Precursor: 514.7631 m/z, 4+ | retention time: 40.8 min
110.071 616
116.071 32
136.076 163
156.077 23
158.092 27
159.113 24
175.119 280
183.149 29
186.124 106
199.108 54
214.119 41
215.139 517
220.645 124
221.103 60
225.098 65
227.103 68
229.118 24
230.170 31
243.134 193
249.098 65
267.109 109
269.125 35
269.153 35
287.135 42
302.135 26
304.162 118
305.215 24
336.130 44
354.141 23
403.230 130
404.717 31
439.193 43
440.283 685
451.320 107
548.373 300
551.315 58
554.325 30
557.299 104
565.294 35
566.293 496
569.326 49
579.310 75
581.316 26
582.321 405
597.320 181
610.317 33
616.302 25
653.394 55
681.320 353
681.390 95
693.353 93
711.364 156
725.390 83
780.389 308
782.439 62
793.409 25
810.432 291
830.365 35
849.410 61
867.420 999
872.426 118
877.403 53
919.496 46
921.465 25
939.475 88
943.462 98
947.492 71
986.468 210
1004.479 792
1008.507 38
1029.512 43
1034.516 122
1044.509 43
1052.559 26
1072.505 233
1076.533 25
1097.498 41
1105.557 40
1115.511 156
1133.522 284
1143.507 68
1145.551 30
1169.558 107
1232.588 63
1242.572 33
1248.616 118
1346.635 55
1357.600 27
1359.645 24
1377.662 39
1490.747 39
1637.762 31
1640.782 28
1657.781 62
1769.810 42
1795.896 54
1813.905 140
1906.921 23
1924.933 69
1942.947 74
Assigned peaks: 110.071 [imm. H] | 136.076 [imm. Y] | 158.092 [y1-NH3] | 175.119 [y1] | 186.124 [internal NV-CO] | 214.119 [internal NV] | 225.098 [internal HS] | 229.118 [internal VE] | 249.098 [internal EH-H2O] | 267.109 [internal EH] | 287.135 [y2-NH3] | 302.135 [internal SVD] | 304.162 [y2] | 305.215 [intact tag] | 336.130 [internal EHS-H2O] | 354.141 [internal EHS] | 403.230 [y3] | 439.193 [internal HSVD] | 566.293 [y4] | 681.320 [y5] | 780.389 [y6] | 849.410 [y7-H2O] | 867.420 [y7] | 986.468 [y8-H2O] | 1004.479 [y8] | 1052.559 [b6] | 1115.511 [y9-H2O] | 1133.522 [y9] | 1232.588 [y10] | 1346.635 [y11] | 1490.747 [b10]
Putative peptide: [TMTpro]-IEYNVEHSVDYVER - very strong
PTMs: a TMTpro tag on the N-terminus | Chemical formula: C85[13C]7H139N21[15N]2O30 | Calculated mass: 2055.0234 Da | Precursor mass error: -0.0 ppm | Bonds covered: 11 of 13 | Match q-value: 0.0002 | Protein match: Syntaxin-1B (Stx1b, P61265) | Location: 232-245 | Precursor neutral mass: 2055.023 Da | Order taken from the database: I1-Y3

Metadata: Sample from Rattus norvegicus. The sample: material: hippocampus; time: young adult (8 weeks old at start); tmt mix: ethanol gavage and water gavage rats; fraction: 14. Proteins were digested with trypsin. Spectra were acquired on Q Exactive HF.